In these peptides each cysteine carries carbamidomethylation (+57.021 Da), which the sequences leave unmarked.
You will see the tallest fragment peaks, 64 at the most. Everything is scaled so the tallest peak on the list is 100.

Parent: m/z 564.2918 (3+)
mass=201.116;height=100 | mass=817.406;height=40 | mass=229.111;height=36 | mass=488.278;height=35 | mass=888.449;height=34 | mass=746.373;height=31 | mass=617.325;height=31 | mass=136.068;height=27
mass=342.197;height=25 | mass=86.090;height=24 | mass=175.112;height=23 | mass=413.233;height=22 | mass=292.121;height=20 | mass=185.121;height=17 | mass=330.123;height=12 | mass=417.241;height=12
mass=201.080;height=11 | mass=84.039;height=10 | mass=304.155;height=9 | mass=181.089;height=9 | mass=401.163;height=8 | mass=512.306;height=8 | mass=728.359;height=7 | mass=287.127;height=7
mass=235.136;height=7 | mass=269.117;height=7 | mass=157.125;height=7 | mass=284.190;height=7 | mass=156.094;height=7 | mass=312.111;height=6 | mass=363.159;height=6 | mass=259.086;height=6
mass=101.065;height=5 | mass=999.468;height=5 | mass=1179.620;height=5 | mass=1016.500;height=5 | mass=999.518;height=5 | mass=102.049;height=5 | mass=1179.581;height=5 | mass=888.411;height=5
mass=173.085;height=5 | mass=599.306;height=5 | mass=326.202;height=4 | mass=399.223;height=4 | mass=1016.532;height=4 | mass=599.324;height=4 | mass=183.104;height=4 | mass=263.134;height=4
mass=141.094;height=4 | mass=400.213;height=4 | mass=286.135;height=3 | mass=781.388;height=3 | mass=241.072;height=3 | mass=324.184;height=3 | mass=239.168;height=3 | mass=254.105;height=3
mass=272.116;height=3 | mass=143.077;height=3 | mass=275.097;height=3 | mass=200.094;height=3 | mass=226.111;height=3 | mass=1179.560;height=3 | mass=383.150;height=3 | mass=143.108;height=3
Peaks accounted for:
y7 817.406
y4 488.278
y8 888.449
y6 746.373
y5 617.325
b3 342.197
b4 413.233
y3 417.241
int(AAEE) 401.163
b5 512.306
y6-H2O 728.359
y9-NH3 999.468
y9 1016.500
y5-H2O 599.306
y3-NH3 400.213
y10 1179.560
First choice: DILAVYQAAEEAIER (high)
Modified residues: none
Formula: C74H119N19O26
Theoretical neutral mass: 1689.8574 Da
Matched intensity: 37%
From protein: Acetoin:2,6-dichlorophenolindophenol oxidoreductase subunit alpha (acoA, O31404)
Observed mass: 1689.854 Da

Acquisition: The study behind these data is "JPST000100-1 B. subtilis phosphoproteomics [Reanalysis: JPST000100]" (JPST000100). Species: Bacillus subtilis. Recorded for this sample: extract: phosphopeptide enrichment. Proteins were cut into peptides with trypsin. The measurements were made on TripleTOF 5600.